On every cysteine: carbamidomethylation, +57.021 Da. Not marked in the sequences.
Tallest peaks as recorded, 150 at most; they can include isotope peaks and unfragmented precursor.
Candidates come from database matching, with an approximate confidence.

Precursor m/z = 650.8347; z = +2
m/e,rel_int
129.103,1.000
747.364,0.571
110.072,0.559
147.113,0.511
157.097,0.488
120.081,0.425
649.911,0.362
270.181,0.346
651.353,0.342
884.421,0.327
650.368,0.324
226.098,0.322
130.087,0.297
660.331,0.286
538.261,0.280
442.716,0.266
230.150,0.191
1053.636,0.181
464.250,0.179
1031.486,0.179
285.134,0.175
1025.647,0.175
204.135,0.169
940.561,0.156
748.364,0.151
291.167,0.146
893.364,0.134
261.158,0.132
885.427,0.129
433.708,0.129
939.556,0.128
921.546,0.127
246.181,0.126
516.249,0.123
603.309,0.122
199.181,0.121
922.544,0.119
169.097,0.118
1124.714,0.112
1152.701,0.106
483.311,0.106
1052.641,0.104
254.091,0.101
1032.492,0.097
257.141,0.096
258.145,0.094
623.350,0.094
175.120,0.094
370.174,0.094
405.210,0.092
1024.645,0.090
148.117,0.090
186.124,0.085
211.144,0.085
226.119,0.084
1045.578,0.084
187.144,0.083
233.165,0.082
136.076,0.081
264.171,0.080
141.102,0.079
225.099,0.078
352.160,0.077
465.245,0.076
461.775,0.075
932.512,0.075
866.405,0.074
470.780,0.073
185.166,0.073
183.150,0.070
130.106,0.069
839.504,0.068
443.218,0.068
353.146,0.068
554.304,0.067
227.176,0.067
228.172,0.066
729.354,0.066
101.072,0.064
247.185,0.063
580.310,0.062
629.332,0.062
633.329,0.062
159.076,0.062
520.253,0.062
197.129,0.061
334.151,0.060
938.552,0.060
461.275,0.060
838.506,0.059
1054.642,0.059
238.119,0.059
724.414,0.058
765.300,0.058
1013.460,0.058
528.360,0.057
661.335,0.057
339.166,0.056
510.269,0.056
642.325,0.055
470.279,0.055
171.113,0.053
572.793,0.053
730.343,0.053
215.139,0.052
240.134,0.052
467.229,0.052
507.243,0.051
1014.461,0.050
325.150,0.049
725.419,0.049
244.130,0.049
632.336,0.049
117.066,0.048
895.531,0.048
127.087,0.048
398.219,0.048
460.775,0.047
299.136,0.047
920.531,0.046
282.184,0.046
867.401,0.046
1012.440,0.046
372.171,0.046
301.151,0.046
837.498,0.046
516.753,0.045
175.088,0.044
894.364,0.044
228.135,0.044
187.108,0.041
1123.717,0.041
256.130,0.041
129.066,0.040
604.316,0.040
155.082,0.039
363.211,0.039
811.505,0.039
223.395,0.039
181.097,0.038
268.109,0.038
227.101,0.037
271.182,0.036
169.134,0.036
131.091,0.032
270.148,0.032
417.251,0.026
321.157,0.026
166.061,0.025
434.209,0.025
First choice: (+43.01)-IIFHSGPTNSGK
Confidence: near certain, 99%
Chemical formula: C57H89N17O18
Error: -1.8 ppm
Source protein: ATP-dependent RNA helicase SUPV3L1, mitochondrial (SUPV3L1, Q8IYB8)
Residues: 202-213
Neutral mass: 1299.655 Da
Stretches of unproven order: P7-T8
Labelled peaks: 147.113: y1, 204.135: y2, 291.167: y3, 405.210: y4, 603.309: y6, 660.331: y7, 747.364: y8, 884.421: y9, 442.716: y9^2, 1031.486: y10, 516.249: y10^2, 572.793: y11^2, 157.097: b1, 270.181: b2, 417.251: b3, 554.304: b4, 130.087: y1-NH3, 186.124: y2-H2O, 187.108: y2-NH3, 729.354: y8-H2O, 730.343: y8-NH3, 866.405: y9-H2O, 433.708: y9-H2O^2, 507.243: y10-H2O^2, 129.103: a1, 642.325: precursor-NH3^2, 127.087: int GP-CO, 155.082: int GP, 225.099: int HS, 233.165: int IF-CO, 238.119: int GPT-H2O, 256.130: int GPT, 257.141: int FH-CO, 261.158: int IF, 285.134: int FH, 370.174: int GPTN, 398.219: int IFH, 110.072: imm H, 120.081: imm F, 130.106: a1+i, 131.091: y1-NH3+i, 148.117: y1+i, 271.182: b2+i, 434.209: y9-H2O^2+i, 443.218: y9^2+i, 516.753: y10^2+i, 604.316: y6+i, 661.335: y7+i, 748.364: y8+i, 867.401: y9-H2O+i, 885.427: y9+i, 1032.492: y10+i

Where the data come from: Species of origin: Homo sapiens. Recorded for this sample: material: liver tissue; method: LC-MS/MS, Q Exactive HF. enzyme=trypsin. Acquired with HCD fragmentation.